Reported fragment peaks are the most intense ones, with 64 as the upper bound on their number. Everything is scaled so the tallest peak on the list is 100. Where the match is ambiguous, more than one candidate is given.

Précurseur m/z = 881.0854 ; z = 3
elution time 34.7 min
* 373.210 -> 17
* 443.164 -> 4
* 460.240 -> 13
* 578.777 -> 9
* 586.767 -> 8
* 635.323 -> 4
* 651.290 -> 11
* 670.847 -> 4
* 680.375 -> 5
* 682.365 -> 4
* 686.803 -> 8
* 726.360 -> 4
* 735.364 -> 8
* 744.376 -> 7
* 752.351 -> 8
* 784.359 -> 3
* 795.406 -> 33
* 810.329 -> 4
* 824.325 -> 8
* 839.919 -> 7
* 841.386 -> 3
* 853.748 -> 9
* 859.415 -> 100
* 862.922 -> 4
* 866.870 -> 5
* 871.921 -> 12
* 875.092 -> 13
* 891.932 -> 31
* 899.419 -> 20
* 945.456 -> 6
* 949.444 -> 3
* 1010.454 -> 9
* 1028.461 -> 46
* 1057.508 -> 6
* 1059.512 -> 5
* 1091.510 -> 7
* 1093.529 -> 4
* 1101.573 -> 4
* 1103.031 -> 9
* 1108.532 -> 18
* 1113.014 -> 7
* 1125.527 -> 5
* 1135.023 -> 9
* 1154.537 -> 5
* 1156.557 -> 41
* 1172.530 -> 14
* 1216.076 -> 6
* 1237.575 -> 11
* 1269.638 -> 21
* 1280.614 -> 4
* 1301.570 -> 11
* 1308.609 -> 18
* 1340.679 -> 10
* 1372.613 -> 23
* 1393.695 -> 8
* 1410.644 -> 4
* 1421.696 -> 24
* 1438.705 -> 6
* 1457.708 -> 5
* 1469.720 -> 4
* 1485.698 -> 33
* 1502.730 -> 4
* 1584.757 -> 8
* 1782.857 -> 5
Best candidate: IRM[+15.9949]PTEDPTDEALKEFYESPEK
Confidence: 99%
Chemical formula: C115H177N27O42S
Monoisotopic mass: 2640.2265 Da
Stretches of unproven order: I1-M3, P4-E6, P8-T9, Y17-E18, P20-K22
Labelled peaks: 373.210 [y3], 460.240 [y4], 752.351 [y6], 899.419 [y7], 1028.461 [y8], 1156.557 [y9], 578.777 [y9++], 1269.638 [y10], 635.323 [y10++], 1340.679 [y11], 670.847 [y11++], 1469.720 [y12], 735.364 [y12++], 1584.757 [y13], 1782.857 [y15], 891.932 [y15++], 949.444 [y16++], 1113.014 [y19++], 744.376 [b6], 1057.508 [b9], 1172.530 [b10], 586.767 [b10++], 1301.570 [b11], 651.290 [b11++], 1372.613 [b12], 686.803 [b12++], 1485.698 [b13], 871.921 [b15++], 945.456 [b16++], 1091.510 [b18++], 1135.023 [b19++], 1010.454 [y8-H2O], 784.359 [y13-NH3++], 680.375 [b6-CH4SO], 726.360 [b6-H2O], 795.406 [b7-CH4SO], 841.386 [b7-H2O], 1108.532 [b10-CH4SO], 1237.575 [b11-CH4SO], 1308.609 [b12-CH4SO], 1421.696 [b13-CH4SO], 862.922 [b15-H2O++], 1457.708 [a13], 875.092 [p-H2O+++]

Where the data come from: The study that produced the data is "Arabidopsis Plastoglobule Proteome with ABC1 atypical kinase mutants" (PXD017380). In terms of species, the sample is from Arabidopsis thaliana. Recorded for this sample: strain: Col-0; time: 2.5 weeks growth; medium: soil, 16 hour photoperiod. The protease used was trypsin. For these measurements the instrument was Q Exactive.